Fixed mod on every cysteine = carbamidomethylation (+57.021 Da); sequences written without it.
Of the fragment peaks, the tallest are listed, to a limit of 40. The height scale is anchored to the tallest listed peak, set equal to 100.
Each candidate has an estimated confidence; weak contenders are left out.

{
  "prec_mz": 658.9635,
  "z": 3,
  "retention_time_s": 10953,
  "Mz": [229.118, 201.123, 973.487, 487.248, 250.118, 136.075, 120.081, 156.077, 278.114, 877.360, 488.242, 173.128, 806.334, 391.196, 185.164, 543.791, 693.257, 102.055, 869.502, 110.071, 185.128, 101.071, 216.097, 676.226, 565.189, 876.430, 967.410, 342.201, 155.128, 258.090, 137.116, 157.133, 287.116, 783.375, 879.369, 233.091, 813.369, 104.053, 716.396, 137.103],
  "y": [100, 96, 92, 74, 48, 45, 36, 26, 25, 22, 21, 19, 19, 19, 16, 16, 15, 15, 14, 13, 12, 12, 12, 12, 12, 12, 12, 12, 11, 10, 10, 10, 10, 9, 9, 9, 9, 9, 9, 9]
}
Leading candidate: NYISQYSEIAIQMM[+15.9949]MH (prob. 0.55); alternatively NYISQYSEIAIQM[+15.9949]MMH (prob. 0.40)
Source protein: Prosaposin (PSAP, P07602) | Protein positions: 243-258 | Organism: Homo sapiens | Precursor neutral mass: 1973.869 Da
Identified fragments for the leading candidate:
* 101.071 = imm(Q)
* 102.055 = imm(E)
* 104.053 = imm(M)
* 110.071 = imm(H)
* 136.075 = imm(Y)
* 156.077 = y1+
* 250.118 = a2+
* 278.114 = b2+
* 287.116 = y2+
* 391.196 = b3+
* 565.189 = y4+
* 676.226 = y5-NH3+
* 693.257 = y5+
* 806.334 = y6+
* 813.369 = y7-CH4SO+
* 877.360 = y7+
* 967.410 = b8-H2O+

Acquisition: The sample under study is from Homo sapiens. The peptide ions were fragmented by HCD.